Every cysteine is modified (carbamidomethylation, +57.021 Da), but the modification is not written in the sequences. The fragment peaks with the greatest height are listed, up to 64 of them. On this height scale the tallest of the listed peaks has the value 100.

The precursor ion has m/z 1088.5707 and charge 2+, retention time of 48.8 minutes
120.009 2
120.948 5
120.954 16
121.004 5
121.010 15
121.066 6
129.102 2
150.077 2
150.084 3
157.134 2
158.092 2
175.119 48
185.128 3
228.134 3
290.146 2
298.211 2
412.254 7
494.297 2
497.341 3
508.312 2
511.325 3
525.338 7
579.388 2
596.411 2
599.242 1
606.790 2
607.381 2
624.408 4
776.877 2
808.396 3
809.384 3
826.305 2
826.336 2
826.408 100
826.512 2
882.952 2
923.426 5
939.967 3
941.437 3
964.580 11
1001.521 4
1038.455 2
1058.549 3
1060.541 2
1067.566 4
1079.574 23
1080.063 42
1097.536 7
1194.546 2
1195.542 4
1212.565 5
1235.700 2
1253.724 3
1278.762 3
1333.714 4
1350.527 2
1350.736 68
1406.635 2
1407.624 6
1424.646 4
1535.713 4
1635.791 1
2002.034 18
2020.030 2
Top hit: ALINLVKPDDRDPYYLDR
Conf.: very strong, 99%
Modifications: none | Molecular formula: C98H154N26O30 | Calculated mass: 2175.1324 Da | Explained intensity: 82% | Backbone bonds with an ion: 12 of 17
Interpreted peaks:
175.119  y1+
290.146  y2+
826.408  y6+
941.437  y7+
1097.536  y8+
1212.565  y9+
606.790  y9++
1424.646  y11+
776.877  y12++
882.952  y14++
939.967  y15++
185.128  b2+
298.211  b3+
412.254  b4+
525.338  b5+
624.408  b6+
964.580  b9+
1235.700  b11+
1350.736  b12+
2002.034  b17+
1001.521  b17++
158.092  y1-NH3+
808.396  y6-H2O+
809.384  y6-NH3+
923.426  y7-H2O+
1194.546  y9-H2O+
1195.542  y9-NH3+
1406.635  y11-H2O+
1407.624  y11-NH3+
1535.713  y12-NH3+
508.312  b5-NH3+
607.381  b6-NH3+
1333.714  b12-NH3+
157.134  a2+
497.341  a5+
596.411  a6+
1079.574  precursor-H2O++
1080.063  precursor-NH3++
228.134  int IN
599.242  int PDDRD

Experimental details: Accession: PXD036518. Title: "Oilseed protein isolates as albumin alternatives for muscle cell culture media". Experimental condition: organism: Glycine max; material: soybean protein isolate; extract: alkaline extraction, acid precipitation, soluble at pH 7.2, ultrafiltration 3 kDa. The digestion used trypsin. The spectra come from Orbitrap Exploris 480, and fragmentation was by HCD.